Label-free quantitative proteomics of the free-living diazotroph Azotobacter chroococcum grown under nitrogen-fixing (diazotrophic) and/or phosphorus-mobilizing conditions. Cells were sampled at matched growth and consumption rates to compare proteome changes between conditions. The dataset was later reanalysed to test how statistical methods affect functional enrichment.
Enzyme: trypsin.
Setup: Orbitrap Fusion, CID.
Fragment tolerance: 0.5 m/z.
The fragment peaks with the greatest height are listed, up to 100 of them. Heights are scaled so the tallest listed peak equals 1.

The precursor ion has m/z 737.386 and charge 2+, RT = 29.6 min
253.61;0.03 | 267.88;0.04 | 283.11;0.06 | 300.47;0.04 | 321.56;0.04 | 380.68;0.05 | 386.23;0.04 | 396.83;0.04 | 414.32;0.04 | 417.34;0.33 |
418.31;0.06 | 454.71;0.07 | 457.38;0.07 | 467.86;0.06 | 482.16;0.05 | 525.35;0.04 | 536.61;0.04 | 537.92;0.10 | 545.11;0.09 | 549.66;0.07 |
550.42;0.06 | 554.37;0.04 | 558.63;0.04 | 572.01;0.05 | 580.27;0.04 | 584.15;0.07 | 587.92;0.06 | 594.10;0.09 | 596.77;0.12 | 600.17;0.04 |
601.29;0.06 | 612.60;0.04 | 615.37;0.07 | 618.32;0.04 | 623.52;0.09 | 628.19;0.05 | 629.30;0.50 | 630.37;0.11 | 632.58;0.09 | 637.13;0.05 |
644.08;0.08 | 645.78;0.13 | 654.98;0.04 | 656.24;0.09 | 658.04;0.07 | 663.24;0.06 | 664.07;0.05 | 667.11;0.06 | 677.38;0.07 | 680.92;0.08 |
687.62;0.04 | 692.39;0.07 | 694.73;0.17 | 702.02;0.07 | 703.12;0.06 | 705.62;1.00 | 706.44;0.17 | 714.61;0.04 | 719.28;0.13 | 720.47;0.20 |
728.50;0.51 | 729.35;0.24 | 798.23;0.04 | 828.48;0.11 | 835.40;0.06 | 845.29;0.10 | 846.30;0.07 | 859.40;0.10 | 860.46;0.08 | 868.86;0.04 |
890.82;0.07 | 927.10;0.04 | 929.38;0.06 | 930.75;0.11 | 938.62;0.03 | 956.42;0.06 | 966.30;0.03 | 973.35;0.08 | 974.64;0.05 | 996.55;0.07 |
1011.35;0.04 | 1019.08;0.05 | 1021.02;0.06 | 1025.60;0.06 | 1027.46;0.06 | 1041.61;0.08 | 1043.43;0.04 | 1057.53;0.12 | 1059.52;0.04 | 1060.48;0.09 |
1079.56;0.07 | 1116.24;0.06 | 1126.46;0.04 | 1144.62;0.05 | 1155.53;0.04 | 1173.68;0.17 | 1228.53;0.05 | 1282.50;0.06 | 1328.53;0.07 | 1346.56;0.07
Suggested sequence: KGDLSNMVPDGKGR, very strong
Modifications: none | Explained intensity: 23% | Observed mass: 1472.757 Da | Residues the ladder does not order: K1-D3, S5-N6, M7-V8, P9-D10, G11-R14
What each peak is: {"b3-H2O+": 283.11, "a4+": 386.23, "b4+": 414.32, "y4+": 417.34, "y4+ M+1": 418.31, "b6+": 615.37, "y6+": 629.30, "y6+ M+1": 630.37, "b8-NH3+": 828.48, "b8+": 845.29, "b8+ M+1": 846.30, "y8+": 859.40, "y9-NH3+": 956.42, "b10+": 1057.53, "y10+": 1060.48, "y11-H2O+": 1155.53, "y11+": 1173.68}